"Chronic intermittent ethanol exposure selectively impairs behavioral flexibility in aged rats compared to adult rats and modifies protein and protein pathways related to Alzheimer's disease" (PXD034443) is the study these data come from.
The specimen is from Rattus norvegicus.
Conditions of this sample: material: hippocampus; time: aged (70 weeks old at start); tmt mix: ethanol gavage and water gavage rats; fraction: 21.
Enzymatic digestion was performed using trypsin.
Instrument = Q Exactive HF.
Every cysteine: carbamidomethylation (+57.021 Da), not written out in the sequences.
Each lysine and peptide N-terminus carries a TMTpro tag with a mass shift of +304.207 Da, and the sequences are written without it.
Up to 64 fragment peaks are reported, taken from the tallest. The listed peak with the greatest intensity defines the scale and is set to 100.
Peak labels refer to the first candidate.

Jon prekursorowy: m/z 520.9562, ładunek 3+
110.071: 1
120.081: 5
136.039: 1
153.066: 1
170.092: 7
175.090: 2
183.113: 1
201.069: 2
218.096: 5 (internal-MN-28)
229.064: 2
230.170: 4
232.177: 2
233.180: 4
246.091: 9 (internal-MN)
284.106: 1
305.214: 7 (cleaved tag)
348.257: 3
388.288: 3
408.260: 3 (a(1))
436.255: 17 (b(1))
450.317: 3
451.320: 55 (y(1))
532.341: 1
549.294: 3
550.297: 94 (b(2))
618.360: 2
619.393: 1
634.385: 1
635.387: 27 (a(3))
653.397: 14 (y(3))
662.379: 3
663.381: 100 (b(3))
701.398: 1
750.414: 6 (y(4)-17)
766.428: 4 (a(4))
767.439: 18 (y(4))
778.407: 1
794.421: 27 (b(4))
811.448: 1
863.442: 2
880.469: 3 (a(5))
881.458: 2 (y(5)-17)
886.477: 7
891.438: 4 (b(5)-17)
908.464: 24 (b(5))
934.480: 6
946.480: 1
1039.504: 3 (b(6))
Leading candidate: MNLMNMAK
Probability: 99%
Modifications: only the fixed ones
Error: -1.0 ppm
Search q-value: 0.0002
Protein match: Protein RUFY3 (Rufy3, Q5FVJ0)
Measured neutral mass: 1559.847 Da
Order taken from the database: none